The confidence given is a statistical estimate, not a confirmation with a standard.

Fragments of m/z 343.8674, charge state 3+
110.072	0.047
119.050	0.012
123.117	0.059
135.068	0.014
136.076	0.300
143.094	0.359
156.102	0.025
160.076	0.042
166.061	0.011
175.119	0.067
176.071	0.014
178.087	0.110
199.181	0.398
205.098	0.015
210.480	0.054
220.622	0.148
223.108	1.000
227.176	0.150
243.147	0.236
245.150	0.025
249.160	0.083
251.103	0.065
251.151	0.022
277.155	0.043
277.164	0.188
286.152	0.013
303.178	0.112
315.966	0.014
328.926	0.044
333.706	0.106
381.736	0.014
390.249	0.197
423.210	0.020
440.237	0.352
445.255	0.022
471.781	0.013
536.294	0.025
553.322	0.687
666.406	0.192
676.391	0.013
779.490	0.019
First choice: SYLIIHQR
Match confidence: toss-up, 50%
Not ruled out: SYLLIHQR (toss-up, 50%)
Mass alone cannot separate the I and L versions.
Peak assignments under the best match:
| m/z | ion |
|---|---|
| 110.072 | imm(H) |
| 136.076 | imm(Y) |
| 175.119 | y1 |
| 199.181 | LI-CO internal |
| 220.622 | y3++ |
| 223.108 | a2 |
| 227.176 | LI internal |
| 249.160 | YL-CO internal |
| 251.103 | b2 |
| 251.151 | IH internal |
| 277.155 | YL internal |
| 277.164 | y4++ |
| 286.152 | y2-NH3 |
| 303.178 | y2 |
| 333.706 | y5++ |
| 381.736 | y6-NH3++ |
| 390.249 | y6++ |
| 423.210 | y3-NH3 |
| 440.237 | y3 |
| 471.781 | y7++ |
| 536.294 | y4-NH3 |
| 553.322 | y4 |
| 666.406 | y5 |
| 779.490 | y6 |

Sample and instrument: The sample derives from Homo sapiens. The sample: strain: U2OS; material: cells; method: Q Exactive HF; fraction: F5. The proteins underwent trypsin digestion. The method of fragmentation was HCD.